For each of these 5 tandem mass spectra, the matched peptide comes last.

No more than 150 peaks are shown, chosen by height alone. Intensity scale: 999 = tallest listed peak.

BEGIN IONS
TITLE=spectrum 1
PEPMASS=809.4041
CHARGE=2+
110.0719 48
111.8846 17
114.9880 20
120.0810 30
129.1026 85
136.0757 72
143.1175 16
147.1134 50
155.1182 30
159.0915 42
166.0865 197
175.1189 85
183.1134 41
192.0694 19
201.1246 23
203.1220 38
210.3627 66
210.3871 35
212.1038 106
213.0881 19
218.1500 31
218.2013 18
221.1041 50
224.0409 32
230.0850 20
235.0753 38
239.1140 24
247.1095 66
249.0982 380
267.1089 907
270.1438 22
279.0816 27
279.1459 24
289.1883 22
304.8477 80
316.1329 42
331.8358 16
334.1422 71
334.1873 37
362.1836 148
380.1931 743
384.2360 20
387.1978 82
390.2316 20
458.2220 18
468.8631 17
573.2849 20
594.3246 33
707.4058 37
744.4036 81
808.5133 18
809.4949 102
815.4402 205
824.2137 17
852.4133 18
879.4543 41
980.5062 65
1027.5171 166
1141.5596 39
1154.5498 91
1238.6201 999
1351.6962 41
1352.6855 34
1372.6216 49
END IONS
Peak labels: 175.1189 is y1, 387.1978 is y3, 744.4036 is y6, 815.4402 is y7, 1027.5171 is y9, 1141.5596 is y10, 1238.6201 is y11, 1351.6962 is y12, 267.1089 is b2, 380.1931 is b3, 249.0982 is b2-H2O, 362.1836 is b3-H2O, 239.1140 is a2, 212.1038 is int(PN), 213.0881 is int(PD), 110.0719 is imm(H), 120.0810 is imm(F)
Call: EHLPNPDAPFLPDR
Match confidence: 0.99
Matched intensity: 68%
Precursor neutral mass: 1616.794 Da
Residues whose order the peaks leave open: E1-H2, P6-D7, P9-L11, P12-D13

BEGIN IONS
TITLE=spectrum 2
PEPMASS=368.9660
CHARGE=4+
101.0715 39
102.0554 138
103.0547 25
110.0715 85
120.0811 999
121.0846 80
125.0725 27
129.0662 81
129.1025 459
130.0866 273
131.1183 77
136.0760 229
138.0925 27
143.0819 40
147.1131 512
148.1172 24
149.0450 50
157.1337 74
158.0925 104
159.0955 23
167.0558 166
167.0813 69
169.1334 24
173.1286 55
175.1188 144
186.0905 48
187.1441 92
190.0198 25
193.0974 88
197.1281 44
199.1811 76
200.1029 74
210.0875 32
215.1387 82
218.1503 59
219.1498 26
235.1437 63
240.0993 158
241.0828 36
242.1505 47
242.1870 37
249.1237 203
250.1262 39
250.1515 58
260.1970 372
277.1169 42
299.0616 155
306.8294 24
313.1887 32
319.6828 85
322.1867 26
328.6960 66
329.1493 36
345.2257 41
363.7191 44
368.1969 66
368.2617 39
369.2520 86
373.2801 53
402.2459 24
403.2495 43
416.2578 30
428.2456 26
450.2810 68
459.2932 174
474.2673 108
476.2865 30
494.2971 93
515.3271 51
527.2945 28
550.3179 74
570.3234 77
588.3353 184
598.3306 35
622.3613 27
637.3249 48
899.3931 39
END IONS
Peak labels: 147.1131 is y1, 260.1970 is y2, 373.2801 is y3, 187.1441 is y3 2+, 363.7191 is b7 2+, 428.2456 is b8 2+, 129.1025 is y1-H2O, 130.0866 is y1-NH3, 242.1870 is y2-H2O, 319.6828 is b6-NH3 2+, 598.3306 is b12-H2O 2+, 102.0554 is imm(E), 148.1172 is y1 isotope
Call: KADRIAAEGSTLIK
Match confidence: 0.90
Matched intensity: 29%
Precursor neutral mass: 1471.835 Da
Residues whose order the peaks leave open: K1-A7, G9-T11

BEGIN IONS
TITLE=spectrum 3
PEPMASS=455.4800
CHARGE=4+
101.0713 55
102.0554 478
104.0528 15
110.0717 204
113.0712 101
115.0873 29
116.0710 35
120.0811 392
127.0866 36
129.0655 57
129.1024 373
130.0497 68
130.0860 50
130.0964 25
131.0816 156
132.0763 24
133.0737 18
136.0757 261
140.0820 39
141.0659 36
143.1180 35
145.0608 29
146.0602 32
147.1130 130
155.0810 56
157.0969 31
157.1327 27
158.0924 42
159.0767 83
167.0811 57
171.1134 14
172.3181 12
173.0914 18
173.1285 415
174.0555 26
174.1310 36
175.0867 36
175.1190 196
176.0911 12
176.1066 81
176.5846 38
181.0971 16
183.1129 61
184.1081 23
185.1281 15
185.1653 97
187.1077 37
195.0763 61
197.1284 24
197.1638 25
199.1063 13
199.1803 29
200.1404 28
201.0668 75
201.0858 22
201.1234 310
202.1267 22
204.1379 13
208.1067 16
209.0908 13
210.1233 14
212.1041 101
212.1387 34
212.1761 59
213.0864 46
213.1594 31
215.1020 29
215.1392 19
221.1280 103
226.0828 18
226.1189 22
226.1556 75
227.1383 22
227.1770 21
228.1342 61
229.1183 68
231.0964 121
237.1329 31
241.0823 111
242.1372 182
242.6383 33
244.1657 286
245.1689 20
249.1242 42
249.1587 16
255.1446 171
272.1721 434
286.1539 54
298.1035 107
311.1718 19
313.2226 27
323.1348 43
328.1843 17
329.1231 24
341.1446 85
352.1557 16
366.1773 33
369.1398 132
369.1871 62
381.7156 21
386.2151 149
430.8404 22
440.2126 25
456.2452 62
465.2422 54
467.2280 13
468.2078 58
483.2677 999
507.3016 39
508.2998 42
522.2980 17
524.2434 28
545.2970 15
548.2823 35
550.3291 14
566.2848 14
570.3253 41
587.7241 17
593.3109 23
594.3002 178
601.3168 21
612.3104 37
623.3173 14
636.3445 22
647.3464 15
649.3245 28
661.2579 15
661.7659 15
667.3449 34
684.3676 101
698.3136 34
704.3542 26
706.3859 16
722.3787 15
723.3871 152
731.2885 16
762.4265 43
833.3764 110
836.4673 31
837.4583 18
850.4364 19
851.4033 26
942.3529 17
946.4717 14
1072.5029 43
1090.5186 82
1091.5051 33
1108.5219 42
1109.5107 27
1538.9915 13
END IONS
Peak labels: 175.1190 is y1, 272.1721 is y2, 386.2151 is y3, 483.2677 is y4, 242.1372 is y4 2+, 612.3104 is y5, 667.3449 is y12 2+, 1108.5219 is b11, 158.0924 is y1-NH3, 255.1446 is y2-NH3, 369.1871 is y3-NH3, 594.3002 is y5-H2O, 241.0823 is b2-H2O, 298.1035 is b3-H2O, 369.1398 is b4-H2O, 468.2078 is b5-H2O, 833.3764 is b8-H2O, 946.4717 is b9-H2O, 1090.5186 is b11-H2O, 102.0554 is a1, 231.0964 is a2, 101.0713 is int(GA-CO), 129.0655 is int(GA), 129.1024 is int(GV-CO), 143.1180 is int(AV-CO), 145.0608 is int(SG), 157.0969 is int(GV), 171.1134 is int(AV), 173.1285 is int(LS-CO), 183.1129 is int(LS-H2O), 184.1081 is int(PN-CO), 201.1234 is int(LS), 212.1041 is int(PN), 228.1342 is int(GAV), 229.1183 is int(VE), 237.1329 is int(VH), 323.1348 is int(EPN-H2O), 341.1446 is int(EPN), 366.1773 is int(VHE), 440.2126 is int(VEPN), 465.2422 is int(VVHE), 467.2280 is int(HELS), 110.0717 is imm(H), 174.1310 is int(LS-CO) isotope, 202.1267 is int(LS) isotope, 242.6383 is y4 2+ isotope
Call: EEGAVVHELSGVEPNPR
Match confidence: 0.99
Matched intensity: 57%
Precursor neutral mass: 1817.891 Da
Residues whose order the peaks leave open: E1-V5, V6-G11

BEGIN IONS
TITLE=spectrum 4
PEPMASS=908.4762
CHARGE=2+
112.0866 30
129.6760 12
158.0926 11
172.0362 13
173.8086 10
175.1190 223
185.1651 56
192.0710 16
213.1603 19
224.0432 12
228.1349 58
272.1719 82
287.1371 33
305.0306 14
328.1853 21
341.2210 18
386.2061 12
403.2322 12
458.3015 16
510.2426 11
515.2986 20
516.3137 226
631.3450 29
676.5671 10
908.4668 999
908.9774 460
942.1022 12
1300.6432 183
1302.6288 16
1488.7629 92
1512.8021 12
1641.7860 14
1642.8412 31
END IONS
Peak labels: 175.1190 is y1, 403.2322 is y3, 516.3137 is y4, 631.3450 is y5, 1488.7629 is y13, 213.1603 is b2, 328.1853 is b3, 1300.6432 is b12, 1512.8021 is b14, 158.0926 is y1-NH3, 287.1371 is y2-NH3, 386.2061 is y3-NH3, 185.1651 is a2, 112.0866 is imm(R-NH3)
Call: LVDTAGIRETEDIVER
Match confidence: 0.90
Matched intensity: 35%
Precursor neutral mass: 1814.938 Da
Residues whose order the peaks leave open: L1-V2, T4-E11

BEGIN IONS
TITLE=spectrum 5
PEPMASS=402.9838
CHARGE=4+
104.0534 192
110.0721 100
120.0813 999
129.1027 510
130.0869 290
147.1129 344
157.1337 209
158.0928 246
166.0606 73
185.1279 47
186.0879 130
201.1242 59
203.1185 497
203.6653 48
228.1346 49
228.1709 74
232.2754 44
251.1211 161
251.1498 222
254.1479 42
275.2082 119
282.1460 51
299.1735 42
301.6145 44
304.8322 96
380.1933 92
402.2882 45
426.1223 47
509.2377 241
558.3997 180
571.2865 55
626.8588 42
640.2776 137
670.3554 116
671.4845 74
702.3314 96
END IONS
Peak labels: 147.1129 is y1, 275.2082 is y2, 558.3997 is y5, 671.4845 is y6, 251.1498 is b2, 380.1933 is b3, 509.2377 is b4, 640.2776 is b5, 129.1027 is y1-H2O, 130.0869 is y1-NH3, 299.1735 is int(INA), 104.0534 is imm(M), 110.0721 is imm(H)
Call: IHEEMINALAIVKK
Match confidence: 0.99
Matched intensity: 44%
Precursor neutral mass: 1607.906 Da
Residues whose order the peaks leave open: I1-H2, I6-A8, A10-V12

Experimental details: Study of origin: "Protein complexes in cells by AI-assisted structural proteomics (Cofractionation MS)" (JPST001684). The sample under study is from Bacillus subtilis subsp. subtilis str. 168. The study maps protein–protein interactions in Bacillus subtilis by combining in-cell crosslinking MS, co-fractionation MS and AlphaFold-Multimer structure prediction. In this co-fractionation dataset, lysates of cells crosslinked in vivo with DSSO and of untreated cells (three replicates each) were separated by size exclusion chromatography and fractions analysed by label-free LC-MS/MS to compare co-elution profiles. Protein cleavage by trypsin. Source instrument: Q Exactive.